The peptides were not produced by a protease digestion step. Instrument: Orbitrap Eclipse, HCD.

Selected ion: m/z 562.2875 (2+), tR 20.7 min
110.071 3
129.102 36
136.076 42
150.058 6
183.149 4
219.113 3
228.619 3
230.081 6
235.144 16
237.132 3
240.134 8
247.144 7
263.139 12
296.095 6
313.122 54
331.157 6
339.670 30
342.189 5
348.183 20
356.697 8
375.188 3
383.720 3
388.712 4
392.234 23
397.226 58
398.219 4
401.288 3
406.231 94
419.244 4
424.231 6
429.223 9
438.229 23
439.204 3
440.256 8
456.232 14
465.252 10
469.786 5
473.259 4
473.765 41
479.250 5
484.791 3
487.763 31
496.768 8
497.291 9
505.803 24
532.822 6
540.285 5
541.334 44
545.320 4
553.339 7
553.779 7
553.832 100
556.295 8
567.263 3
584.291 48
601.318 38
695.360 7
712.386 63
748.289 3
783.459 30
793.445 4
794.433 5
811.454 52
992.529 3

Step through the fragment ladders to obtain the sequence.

Precursor m/z 562.2875 at 2+ works out to 1122.560 Da neutral mass.

y-ion series, C-terminus onward, starting at 19.018 (water plus a proton):
y1 150.058: +131.040 = M
y2 313.122: +163.064 = Y
y4 540.285: +227.163 = possibly K + V
From the final y ion to the full peptide (MH+): 583.28 = a gap of unknown composition

With a proton (1.007) as the starting point, the b ladder from the N-terminus reads:
b ion 342.189: +341.182 = a gap of unknown composition
b ion 456.232: +114.043 = N
b ion 584.291: +128.059 = Q
b ion 712.386: +128.095 = K
b ion 811.454: +99.068 = V
MH+ minus water minus the last b ion: 294.10 = possibly F + M(+15.99), or M + Y

These steps get as far as {341.182}NQKVYM, leaving the gaps open.

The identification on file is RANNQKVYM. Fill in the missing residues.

The gap of 341.182 is RAN, calculated 341.181.
Peptide mass: 1122.560 Da (calculated).

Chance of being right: 99%
Peak labels: {"150.06": "y1+ +M", "313.12": "y2+ +Y", "540.29": "y4+ +KV", "342.19": "b3+ +RAN", "456.23": "b4+ +N", "228.62": "b4++", "584.29": "b5+ +Q", "712.39": "b6+ +K", "356.70": "b6++", "811.45": "b7+ +V", "406.23": "b7++", "487.76": "b8++ +Y", "439.20": "b4-NH3+", "567.26": "b5-NH3+", "695.36": "b6-NH3+", "348.18": "b6-NH3++", "793.45": "b7-H2O+", "794.43": "b7-NH3+", "397.23": "b7-H2O++", "479.25": "b8-NH3++", "556.30": "a5+", "783.46": "a7+", "553.78": "prec-NH3++", "235.14": "int(VY-CO)", "263.14": "int(VY)", "136.08": "imm(Y)"}